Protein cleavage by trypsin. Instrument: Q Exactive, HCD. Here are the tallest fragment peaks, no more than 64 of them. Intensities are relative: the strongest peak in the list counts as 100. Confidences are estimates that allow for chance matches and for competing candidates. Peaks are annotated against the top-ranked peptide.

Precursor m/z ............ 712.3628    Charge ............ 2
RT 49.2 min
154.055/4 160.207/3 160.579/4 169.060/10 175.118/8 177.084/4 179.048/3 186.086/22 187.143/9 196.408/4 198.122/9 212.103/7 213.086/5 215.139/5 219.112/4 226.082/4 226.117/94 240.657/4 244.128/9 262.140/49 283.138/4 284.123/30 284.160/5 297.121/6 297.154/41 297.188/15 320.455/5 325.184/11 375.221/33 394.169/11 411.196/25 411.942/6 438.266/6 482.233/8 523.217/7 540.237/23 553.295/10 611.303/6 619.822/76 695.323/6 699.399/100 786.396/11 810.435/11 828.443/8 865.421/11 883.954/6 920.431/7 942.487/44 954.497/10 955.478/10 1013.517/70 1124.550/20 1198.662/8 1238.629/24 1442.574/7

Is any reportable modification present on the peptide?
No modifications to list.

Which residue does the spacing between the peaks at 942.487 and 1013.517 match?
Gap: 71.030 | Match: alanine (A) | Residue mass: 71.037

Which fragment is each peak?
* 699.399 = y_7
* 226.117 = int(PQ)
* 619.822 = y_12++
* 1013.517 = y_10
* 262.140 = y_2
* 942.487 = y_9
* 297.154 = int(PQA)
* 375.221 = y_3
* 284.123 = int(EPG)
* 411.196 = b_4
* 1238.629 = y_12
* 540.237 = int(PQANE)
* 186.086 = b_2
* 1124.550 = y_11-NH3
* 394.169 = b_4-NH3
* 810.435 = y_8-H2O
* 325.184 = int(PGGI)
* 169.060 = b_2-NH3
* 553.295 = int(PGGIID)
* 198.122 = int(PQ-CO)
* 244.128 = y_2-H2O
* 828.443 = y_8
* 482.233 = b_5
* 212.103 = int(NP)
* 438.266 = int(PGGII)
* 611.303 = y_12-NH3++
* 283.138 = b_3

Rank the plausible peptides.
{"ANPQANEPGGIIDK": 0.99}

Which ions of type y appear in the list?
y2, y3, y7, y8, y9, y10 and y12.